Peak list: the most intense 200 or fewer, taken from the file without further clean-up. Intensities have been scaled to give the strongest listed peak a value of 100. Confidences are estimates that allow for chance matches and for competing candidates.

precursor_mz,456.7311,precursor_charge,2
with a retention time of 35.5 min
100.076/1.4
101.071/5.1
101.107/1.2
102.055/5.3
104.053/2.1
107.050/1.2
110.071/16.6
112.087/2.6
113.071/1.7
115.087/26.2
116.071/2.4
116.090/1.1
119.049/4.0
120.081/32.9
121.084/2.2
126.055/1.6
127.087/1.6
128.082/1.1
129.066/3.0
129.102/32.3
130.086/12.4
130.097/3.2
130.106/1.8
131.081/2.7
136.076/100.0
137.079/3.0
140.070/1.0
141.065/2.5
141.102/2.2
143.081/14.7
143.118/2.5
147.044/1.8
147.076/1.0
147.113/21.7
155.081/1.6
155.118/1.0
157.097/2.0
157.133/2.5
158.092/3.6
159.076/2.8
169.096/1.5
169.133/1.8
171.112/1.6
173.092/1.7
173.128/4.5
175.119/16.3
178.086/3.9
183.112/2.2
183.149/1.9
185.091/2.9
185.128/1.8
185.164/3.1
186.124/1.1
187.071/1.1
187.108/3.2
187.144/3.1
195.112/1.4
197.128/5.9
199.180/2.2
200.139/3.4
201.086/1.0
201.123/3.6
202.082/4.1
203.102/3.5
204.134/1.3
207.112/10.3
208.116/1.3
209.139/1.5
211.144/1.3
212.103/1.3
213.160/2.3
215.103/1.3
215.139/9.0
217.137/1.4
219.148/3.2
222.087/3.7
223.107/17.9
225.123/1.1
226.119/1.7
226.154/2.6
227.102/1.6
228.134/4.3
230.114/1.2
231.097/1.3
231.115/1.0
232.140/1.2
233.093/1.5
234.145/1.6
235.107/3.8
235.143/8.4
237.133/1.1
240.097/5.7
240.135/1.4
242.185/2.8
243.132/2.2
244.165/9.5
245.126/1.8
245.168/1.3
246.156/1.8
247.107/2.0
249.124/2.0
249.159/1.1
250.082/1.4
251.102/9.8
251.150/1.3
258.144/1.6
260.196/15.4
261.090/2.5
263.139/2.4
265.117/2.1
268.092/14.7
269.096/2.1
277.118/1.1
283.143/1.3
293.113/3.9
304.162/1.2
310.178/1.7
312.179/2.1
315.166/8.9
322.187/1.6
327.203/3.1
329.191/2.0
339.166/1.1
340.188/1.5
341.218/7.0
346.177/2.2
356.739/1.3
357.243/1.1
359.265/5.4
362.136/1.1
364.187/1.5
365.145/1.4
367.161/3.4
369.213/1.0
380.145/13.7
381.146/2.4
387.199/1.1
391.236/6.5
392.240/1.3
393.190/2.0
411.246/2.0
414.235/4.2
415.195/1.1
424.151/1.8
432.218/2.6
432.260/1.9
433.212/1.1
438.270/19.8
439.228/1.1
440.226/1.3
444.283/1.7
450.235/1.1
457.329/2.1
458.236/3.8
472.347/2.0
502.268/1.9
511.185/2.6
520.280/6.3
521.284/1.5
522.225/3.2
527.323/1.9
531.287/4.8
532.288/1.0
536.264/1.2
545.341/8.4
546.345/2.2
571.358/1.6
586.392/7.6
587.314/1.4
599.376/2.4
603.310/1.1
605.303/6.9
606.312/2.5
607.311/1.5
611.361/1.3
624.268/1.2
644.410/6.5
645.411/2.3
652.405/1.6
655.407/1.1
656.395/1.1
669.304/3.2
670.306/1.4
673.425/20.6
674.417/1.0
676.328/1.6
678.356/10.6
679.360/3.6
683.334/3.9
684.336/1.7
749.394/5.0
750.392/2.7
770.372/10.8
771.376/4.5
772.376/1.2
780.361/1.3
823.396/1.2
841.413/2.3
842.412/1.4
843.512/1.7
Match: AASYEMLK
Certainty: 0.90
Modifications: none; Precursor error: +5.9 ppm; Explained intensity: 36%; Backbone bonds with an ion: 7 of 7; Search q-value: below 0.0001; From protein: RE66761p (Tom70, Q8MT29); Precursor neutral mass: 911.448 Da; Residues the ladder does not order: none
Labelled peaks: 136.076 -> Y immonium; 129.102 -> y1-H2O; 115.087 -> a2; 147.113 -> y1; 260.196 -> y2; 143.081 -> b2; 380.145 -> internal SYE; 130.086 -> y1-NH3; 770.372 -> y6; 391.236 -> y3; 520.280 -> y4; 102.055 -> E immonium; 771.376 -> y6 isotope; 683.334 -> y5; 522.225 -> b5; 137.079 -> Y immonium isotope; 242.185 -> y2-H2O; 511.185 -> internal SYEM; 381.146 -> internal SYE isotope; 841.413 -> y7; 104.053 -> M immonium; 502.268 -> y4-H2O; 424.151 -> internal YEM; 130.106 -> y1-H2O isotope; 684.336 -> y5 isotope; 521.284 -> y4 isotope; 842.412 -> y7 isotope; 212.103 -> b3-H2O; 392.240 -> y3 isotope; 101.107 -> K immonium; 230.114 -> b3; 823.396 -> y7-H2O; 772.376 -> y6 2nd isotope; 116.090 -> a2 isotope; 362.136 -> internal SYE-H2O

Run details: The sample was sourced from Drosophila melanogaster. Proteins were cut into peptides with trypsin. Data were collected with HCD fragmentation on Q Exactive.